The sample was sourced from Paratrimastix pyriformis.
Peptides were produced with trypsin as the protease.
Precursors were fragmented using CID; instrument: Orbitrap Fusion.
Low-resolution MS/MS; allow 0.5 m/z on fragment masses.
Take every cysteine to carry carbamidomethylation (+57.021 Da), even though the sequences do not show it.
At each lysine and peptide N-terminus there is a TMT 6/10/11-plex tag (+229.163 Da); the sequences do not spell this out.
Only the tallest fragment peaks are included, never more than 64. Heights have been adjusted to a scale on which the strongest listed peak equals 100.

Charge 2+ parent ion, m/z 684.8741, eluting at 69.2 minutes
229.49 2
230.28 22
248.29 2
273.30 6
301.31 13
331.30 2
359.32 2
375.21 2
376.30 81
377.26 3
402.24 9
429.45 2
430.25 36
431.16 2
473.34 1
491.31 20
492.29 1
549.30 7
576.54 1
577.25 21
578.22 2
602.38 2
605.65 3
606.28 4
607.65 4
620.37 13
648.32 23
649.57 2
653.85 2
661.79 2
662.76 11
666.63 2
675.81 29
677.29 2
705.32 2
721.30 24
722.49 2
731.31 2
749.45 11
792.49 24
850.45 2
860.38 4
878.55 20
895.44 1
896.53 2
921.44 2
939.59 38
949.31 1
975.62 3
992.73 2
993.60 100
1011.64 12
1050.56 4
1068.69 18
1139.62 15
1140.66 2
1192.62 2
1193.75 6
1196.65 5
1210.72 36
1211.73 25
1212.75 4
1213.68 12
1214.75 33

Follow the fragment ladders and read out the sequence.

The precursor sits at m/z 684.8741 with charge 2+, so the neutral mass is 1367.734 Da.

y series, read from the C-terminus, starting from water plus a proton (19.018):
y1 376.30: +357.28 = K(+229.16)
y2 491.31: +115.01 = D
y3 620.37: +129.06 = E
y4 721.30: +100.93 = T
y5 792.49: +71.19 = A
y6 939.59: +147.10 = F
y7 1068.69: +129.10 = E
Taking the last y ion from MH+ leaves 300.05 = A with the terminal +229.16

b series, N-terminal residue first, counted from a proton (1.007):
b1 301.31: +300.30 = A with the terminal +229.16
b2 430.25: +128.94 = E
b3 577.25: +147.00 = F
b4 648.32: +71.07 = A
b5 749.45: +101.13 = T
b6 878.55: +129.10 = E
b7 993.60: +115.05 = D
MH+ less water exceeds the last b ion by 357.13, corresponding to K(+229.16)

The spectrum matches AEFATEDK, whose calculated mass is 1367.734 Da.

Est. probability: 0.99
Assigned peaks: 993.60 (b7) | 376.30 (y1) | 939.59 (y6) | 430.25 (b2) | 675.81 (parent-H2O^2) | 792.49 (y5) | 721.30 (y4) | 648.32 (b4) | 577.25 (b3) | 491.31 (y2) | 878.55 (b6) | 1068.69 (y7) | 620.37 (y3) | 301.31 (b1) | 749.45 (b5) | 402.24 (a2) | 549.30 (a3) | 273.30 (a1) | 1050.56 (y7-H2O) | 860.38 (b6-H2O) | 377.26 (y1+i) | 975.62 (b7-H2O) | 578.22 (b3+i) | 431.16 (b2+i) | 359.32 (y1-NH3) | 850.45 (a6) | 722.49 (y4+i) | 492.29 (y2+i)